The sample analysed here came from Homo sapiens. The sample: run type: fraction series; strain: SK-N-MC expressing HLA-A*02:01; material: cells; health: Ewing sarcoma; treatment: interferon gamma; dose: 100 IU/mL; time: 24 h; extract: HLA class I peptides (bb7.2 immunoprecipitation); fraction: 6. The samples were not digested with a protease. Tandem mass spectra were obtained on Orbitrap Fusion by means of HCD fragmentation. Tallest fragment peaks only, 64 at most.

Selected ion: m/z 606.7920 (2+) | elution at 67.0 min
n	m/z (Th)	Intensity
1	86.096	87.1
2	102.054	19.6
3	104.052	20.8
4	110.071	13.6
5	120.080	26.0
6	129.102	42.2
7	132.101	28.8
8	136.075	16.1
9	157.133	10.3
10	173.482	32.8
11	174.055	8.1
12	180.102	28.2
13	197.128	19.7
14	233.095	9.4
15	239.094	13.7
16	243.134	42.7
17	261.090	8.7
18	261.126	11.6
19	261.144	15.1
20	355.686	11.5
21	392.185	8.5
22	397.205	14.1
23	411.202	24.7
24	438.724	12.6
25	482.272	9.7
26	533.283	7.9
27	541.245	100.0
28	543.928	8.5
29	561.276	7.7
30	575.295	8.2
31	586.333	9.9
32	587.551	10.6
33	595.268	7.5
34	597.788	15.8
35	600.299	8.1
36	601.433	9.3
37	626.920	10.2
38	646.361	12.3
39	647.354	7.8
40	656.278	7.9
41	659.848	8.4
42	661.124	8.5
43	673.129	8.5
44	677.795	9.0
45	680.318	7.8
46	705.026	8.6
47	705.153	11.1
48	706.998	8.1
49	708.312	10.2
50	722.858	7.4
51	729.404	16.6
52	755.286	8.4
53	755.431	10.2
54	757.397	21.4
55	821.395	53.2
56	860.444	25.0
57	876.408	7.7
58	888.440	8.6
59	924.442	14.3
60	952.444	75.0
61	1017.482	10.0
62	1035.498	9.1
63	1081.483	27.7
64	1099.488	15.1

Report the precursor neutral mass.
Applying (m/z − 1.00728) × 2 yields 1211.569 Da.

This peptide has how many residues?
Number of residues: 9.

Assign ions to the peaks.
86.096: imm. L/I | 102.054: imm. E | 104.052: imm. M | 120.080: imm. F | 132.101: y1 | 197.128: b2-64 | 233.095: int ME-28 | 243.134: y2-18 | 261.090: int ME | 261.126: b2 | 261.144: y2 | 392.185: y3 | 411.202: b6^2+ | 482.272: b4-64 | 541.245: b8^2+ | 561.276: int ERFQ | 597.788: p-18^2+ | 757.397: b6-64 | 821.395: b6 | 888.440: b7-64 | 924.442: a7 | 952.444: b7 | 1017.482: b8-64 | 1035.498: y8-64 | 1081.483: b8 | 1099.488: y8

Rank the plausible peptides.
IM(ox)ERFQMEL [99%]

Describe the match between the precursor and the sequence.
Error in ppm: +1.3 (calculated m/z 606.7912).

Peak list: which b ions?
b2, b6, b7 and b8.